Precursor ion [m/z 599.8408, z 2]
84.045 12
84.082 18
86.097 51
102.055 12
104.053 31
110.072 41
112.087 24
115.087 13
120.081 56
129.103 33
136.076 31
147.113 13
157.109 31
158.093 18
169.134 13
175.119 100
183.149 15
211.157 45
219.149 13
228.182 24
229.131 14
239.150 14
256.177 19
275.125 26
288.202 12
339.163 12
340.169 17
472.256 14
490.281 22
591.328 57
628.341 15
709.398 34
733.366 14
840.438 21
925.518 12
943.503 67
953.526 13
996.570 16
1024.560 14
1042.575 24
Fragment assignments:
mz,ion
175.119,y1 +R
490.281,y4 +MLA
733.366,y6 +NE
943.503,y8 +PI
472.256,y8^2
1042.575,y9 +V
256.177,b2 +RV
709.398,b6
840.438,b7 +M
953.526,b8 +L
1024.560,b9 +A
157.109,y1-H2O
158.093,y1-NH3
229.131,y2-NH3
239.150,b2-NH3
228.182,a2
996.570,a9
591.328,precursor-NH3^2
84.045,immonium E-H2O
86.097,immonium L/I
102.055,immonium E
104.053,immonium M
112.087,immonium R-NH3
Proposed sequence: RVPINEMLAR
Probability correct: 99%
Molecular formula: C51H91N17O14S | Calculated mass: 1197.6652 Da | Error: +1.5 ppm | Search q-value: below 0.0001 | Neutral mass: 1197.667 Da | Stretches of unproven order: P3-I4, N5-E6

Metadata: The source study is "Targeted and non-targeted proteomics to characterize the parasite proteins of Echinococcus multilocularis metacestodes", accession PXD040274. Organism of origin: Echinococcus multilocularis. Conditions of this sample: material: metacestode vesicle tissue; method: nanoLC C18, Q Exactive, data-dependent label-free. Protein cleavage by trypsin. The spectra were recorded with HCD fragmentation.